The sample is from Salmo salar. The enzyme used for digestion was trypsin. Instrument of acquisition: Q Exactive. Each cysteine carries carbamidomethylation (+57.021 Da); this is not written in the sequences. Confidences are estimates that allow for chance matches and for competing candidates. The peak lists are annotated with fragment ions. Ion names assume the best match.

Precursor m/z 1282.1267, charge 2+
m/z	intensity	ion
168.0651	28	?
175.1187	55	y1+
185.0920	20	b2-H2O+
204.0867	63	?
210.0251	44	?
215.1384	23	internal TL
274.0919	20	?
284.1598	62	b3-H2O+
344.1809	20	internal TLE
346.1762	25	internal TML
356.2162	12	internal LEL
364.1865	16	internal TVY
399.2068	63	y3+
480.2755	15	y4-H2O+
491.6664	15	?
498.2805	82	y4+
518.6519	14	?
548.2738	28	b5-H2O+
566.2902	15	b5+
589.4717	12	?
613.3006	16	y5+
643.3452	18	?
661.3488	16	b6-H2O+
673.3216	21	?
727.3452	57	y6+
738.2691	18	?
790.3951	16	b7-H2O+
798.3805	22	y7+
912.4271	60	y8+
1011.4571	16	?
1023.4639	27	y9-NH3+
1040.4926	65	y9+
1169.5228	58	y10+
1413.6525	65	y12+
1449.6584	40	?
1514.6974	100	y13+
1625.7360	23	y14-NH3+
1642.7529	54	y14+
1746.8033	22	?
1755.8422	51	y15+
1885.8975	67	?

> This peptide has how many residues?
22 residues in total.

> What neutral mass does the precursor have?
2562.239 Da, which is the difference m/z − 1.00728 multiplied by 2.

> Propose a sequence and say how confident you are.
TTVYTLELQTMLEQNANDVSHR (99%)

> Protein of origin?
Apolipoprotein Ea (apoea, A0A1S3M355), residues 120 to 141.

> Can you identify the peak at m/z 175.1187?
The ion at m/z 175.1187 is y1+, corresponding to the last residue (R), charge 1+.